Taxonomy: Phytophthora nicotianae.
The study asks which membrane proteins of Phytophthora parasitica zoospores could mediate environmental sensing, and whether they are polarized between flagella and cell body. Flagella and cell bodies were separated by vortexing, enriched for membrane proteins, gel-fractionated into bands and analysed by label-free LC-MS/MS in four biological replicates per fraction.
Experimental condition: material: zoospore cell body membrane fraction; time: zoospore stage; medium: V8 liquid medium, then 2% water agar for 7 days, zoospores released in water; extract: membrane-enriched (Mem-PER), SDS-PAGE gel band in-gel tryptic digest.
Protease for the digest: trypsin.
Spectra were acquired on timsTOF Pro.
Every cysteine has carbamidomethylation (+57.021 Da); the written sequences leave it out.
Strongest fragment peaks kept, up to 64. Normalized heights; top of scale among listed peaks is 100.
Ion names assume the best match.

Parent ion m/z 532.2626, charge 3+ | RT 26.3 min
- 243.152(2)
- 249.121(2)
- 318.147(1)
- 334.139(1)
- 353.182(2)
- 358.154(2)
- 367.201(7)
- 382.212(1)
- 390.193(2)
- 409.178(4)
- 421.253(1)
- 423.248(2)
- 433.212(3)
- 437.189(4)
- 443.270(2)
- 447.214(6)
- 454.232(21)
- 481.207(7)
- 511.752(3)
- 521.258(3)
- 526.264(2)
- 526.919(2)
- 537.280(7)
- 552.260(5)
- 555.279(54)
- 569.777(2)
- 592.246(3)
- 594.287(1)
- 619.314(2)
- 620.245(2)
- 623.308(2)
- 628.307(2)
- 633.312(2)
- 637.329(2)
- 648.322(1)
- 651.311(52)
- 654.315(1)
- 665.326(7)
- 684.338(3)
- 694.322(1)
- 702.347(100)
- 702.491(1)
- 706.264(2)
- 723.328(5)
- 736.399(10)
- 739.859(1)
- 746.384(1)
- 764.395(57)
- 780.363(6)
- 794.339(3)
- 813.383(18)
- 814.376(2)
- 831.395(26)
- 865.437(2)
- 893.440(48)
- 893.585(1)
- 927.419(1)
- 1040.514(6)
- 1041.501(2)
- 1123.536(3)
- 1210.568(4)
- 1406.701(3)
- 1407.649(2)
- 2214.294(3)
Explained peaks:
367.20 → y3 +YGK
454.23 → y4 +S
555.28 → y5 +T
702.35 → y6 +F
831.40 → y7 +E
421.25 → b4
651.31 → b6 +DD
764.40 → b7 +L
893.44 → b8 +E
1040.51 → b9 +F
684.34 → y6-18
813.38 → y7-18
814.38 → y7-17
1041.50 → y9-18
1407.65 → y12-17
746.38 → b7-18
511.75 → b9-18(2+)
1123.54 → b10-18
1210.57 → b11-18
736.40 → a7
526.26 → parent-18(3+)
481.21 → int HIDD
Proposed peptide: VAHIDDLEFTSYGK (0.99)
Modifications: none | Molecular formula: C72H107N17O24 | Calculated monoisotopic mass: 1593.7675 Da | Cleavages seen: 7 of 13 | Neutral mass: 1593.766 Da | Residues whose order the peaks leave open: V1-I4, Y12-K14